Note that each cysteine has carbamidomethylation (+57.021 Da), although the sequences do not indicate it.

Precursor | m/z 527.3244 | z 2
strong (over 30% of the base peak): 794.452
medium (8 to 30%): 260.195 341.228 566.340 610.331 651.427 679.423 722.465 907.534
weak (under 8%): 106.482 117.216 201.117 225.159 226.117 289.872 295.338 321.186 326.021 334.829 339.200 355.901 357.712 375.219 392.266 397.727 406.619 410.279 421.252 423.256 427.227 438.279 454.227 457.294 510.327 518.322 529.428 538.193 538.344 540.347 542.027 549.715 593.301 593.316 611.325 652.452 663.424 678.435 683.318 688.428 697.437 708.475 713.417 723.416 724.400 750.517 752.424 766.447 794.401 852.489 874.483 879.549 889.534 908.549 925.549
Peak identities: 226.12 = internal PQ, 260.20 = y2, 339.20 = internal PQI, 341.23 = b3, 375.22 = y3, 397.73 = b7++, 421.25 = b4-NH3, 438.28 = b4, 454.23 = internal PQID, 518.32 = p-H2O++, 538.34 = a5, 566.34 = b5, 651.43 = a6, 679.42 = b6, 713.42 = y6, 794.45 = b7, 852.49 = y7-NH3, 889.53 = b8-H2O, 907.53 = b8
Sequence: AIRPQIDLK
How sure: almost certain
PTMs: none
Chemical formula: C47H84N14O13
Monoisotopic mass: 1052.6342 Da
Precursor error: +0.0 ppm
Matched intensity: 67%
Bonds covered: 6 of 8
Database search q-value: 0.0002
Measured neutral mass: 1052.634 Da
Order not shown by the fragments: A1-R3

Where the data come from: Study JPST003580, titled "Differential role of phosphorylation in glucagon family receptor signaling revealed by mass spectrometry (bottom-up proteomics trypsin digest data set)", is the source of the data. The sample derives from Homo sapiens. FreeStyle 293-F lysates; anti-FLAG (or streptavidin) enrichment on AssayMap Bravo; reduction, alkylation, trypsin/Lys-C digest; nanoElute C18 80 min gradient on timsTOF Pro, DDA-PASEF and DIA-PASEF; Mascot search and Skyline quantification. Proteolytic enzyme: trypsin.